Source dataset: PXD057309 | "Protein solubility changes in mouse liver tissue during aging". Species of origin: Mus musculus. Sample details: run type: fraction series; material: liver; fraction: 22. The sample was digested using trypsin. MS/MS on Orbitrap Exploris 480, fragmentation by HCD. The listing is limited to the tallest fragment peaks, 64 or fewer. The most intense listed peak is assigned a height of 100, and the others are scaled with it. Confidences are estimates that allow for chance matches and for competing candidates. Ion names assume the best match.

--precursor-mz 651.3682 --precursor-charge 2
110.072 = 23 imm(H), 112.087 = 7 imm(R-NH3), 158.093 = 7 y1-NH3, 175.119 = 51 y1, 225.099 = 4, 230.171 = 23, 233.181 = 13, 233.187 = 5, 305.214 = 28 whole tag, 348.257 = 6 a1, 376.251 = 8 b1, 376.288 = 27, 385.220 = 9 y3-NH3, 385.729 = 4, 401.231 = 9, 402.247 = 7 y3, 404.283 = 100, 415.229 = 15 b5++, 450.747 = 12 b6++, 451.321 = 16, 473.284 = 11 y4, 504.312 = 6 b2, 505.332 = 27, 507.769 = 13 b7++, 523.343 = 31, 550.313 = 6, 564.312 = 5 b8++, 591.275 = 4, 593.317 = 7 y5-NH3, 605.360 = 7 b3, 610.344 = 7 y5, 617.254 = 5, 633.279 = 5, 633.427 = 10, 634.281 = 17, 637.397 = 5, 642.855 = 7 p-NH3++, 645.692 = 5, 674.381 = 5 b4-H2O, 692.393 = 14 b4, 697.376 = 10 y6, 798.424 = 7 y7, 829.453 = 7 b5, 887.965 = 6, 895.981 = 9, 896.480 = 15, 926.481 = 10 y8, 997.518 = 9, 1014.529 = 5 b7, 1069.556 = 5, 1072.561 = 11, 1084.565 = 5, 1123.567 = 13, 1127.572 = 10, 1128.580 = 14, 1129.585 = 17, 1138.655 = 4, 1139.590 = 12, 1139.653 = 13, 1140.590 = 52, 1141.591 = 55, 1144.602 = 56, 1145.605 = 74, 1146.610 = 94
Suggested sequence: (tmtpro)-AQTSHANLR (confidence 0.99)
Formula: C48[13C]7H93N17[15N]2O17; Calculated monoisotopic mass: 1300.7172 Da; Error: +3.5 ppm; Intensity explained: 27%; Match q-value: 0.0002; Precursor neutral mass: 1300.722 Da